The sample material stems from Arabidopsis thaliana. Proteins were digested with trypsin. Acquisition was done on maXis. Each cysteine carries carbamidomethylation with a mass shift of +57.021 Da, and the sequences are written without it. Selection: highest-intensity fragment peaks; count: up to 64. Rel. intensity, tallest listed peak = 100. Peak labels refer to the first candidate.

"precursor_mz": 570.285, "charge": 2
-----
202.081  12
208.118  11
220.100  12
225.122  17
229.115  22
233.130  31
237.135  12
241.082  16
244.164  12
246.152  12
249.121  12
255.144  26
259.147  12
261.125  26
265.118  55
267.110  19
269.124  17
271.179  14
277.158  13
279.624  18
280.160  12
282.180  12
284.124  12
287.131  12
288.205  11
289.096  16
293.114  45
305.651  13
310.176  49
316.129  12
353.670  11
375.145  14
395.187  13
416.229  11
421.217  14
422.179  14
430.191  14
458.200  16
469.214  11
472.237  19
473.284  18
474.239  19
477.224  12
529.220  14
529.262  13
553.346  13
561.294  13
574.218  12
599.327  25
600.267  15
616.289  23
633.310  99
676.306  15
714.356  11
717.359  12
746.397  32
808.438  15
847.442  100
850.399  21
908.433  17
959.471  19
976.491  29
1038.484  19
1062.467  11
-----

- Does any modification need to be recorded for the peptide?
  Modifications to report: none.

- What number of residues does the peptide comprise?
  The peptide is 9 residues long.

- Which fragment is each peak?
  288.205 = y2, 473.284 = y4, 633.310 = y5, 746.397 = y6, 847.442 = y7, 976.491 = y8, 293.114 = b2, 271.179 = y2-NH3, 616.289 = y5-NH3, 959.471 = y8-NH3, 265.118 = a2

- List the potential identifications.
  YETICQGLR
Estimated probability: 90%

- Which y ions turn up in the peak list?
  y2, y4, y5, y6, y7 and y8.

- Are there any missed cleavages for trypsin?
  No.